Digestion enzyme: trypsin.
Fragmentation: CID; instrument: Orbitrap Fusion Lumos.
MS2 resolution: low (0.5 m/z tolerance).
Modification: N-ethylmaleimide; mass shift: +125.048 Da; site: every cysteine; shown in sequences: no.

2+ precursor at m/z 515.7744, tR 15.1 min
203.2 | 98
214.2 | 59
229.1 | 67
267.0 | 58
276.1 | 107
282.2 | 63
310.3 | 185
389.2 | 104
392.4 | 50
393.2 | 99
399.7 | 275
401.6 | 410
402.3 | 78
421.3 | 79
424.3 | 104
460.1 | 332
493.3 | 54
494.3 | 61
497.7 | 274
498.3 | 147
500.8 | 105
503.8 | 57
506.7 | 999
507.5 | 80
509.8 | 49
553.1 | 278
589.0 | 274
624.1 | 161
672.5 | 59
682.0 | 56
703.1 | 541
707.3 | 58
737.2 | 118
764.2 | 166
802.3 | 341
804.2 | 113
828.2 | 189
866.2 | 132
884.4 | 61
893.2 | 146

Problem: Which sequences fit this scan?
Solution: {"EVVNEALEK": "near certain, 99%"}

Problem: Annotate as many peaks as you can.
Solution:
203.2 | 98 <unassigned>
214.2 | 59 <unassigned>
229.1 | 67 <b2>
267.0 | 58 <unassigned>
276.1 | 107 <y2>
282.2 | 63 <unassigned>
310.3 | 185 <unassigned>
389.2 | 104 <y3>
392.4 | 50 <unassigned>
393.2 | 99 <unassigned>
399.7 | 275 <unassigned>
401.6 | 410 <y7²⁺>
402.3 | 78 <unassigned>
421.3 | 79 <unassigned>
424.3 | 104 <unassigned>
460.1 | 332 <y4>
493.3 | 54 <unassigned>
494.3 | 61 <unassigned>
497.7 | 274 <unassigned>
498.3 | 147 <unassigned>
500.8 | 105 <unassigned>
503.8 | 57 <unassigned>
506.7 | 999 <precursor-H2O²⁺>
507.5 | 80 <unassigned>
509.8 | 49 <unassigned>
553.1 | 278 <b5-H2O>
589.0 | 274 <y5>
624.1 | 161 <b6-H2O>
672.5 | 59 <unassigned>
682.0 | 56 <unassigned>
703.1 | 541 <y6>
707.3 | 58 <unassigned>
737.2 | 118 <b7-H2O>
764.2 | 166 <unassigned>
802.3 | 341 <y7>
804.2 | 113 <unassigned>
828.2 | 189 <unassigned>
866.2 | 132 <b8-H2O>
884.4 | 61 <unassigned>
893.2 | 146 <unassigned>

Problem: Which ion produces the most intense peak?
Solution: The ion precursor-H2O²⁺ gives the peak at m/z 506.7; it corresponds to the whole peptide after loss of water.

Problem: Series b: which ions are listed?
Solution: b2.

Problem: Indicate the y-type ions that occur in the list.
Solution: y2, y3, y4, y5, y6 and y7.